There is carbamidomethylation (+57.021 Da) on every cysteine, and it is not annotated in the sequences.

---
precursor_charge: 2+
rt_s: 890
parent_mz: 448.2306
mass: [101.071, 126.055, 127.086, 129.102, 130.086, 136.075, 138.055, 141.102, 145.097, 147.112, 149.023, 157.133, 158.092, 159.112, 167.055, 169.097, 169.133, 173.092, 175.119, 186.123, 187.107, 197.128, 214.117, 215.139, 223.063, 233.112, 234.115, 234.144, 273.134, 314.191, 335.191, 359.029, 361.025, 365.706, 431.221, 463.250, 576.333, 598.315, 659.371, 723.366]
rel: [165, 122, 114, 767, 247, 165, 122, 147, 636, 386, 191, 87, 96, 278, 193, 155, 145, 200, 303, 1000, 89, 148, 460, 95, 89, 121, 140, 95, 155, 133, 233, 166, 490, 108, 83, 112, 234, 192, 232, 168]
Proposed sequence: TAM[Oxidation]IQTSK, probability 99%
Mods: oxidation on M3; Molecular formula: C36H66N10O14S; Theoretical neutral mass: 894.4481 Da; Mass error: -1.6 ppm; Share of listed intensity explained: 40%; From protein: Keratin, type I cytoskeletal 13 (KRT13, P13646); Location: 311-318; Neutral mass: 894.447 Da; Order not shown by the fragments: T1-A2
Peaks accounted for:
m/z 101.071: Imm-Q
m/z 129.102: y_1-H2O
m/z 130.086: y_1-NH3
m/z 145.097: a_2
m/z 147.112: y_1
m/z 173.092: b_2
m/z 234.144: y_2
m/z 335.191: y_3
m/z 463.250: y_4
m/z 576.333: y_5
m/z 598.315: b_6-CH4SO
m/z 659.371: y_6-CH4SO
m/z 723.366: y_6

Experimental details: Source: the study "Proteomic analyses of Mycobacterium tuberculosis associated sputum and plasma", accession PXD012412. Species listed for the study: Mycobacterium tuberculosis and Homo sapiens. Conditions of this sample: extract: FASP tryptic digest. Protein cleavage by trypsin. Precursors were fragmented using HCD; instrument: Q Exactive.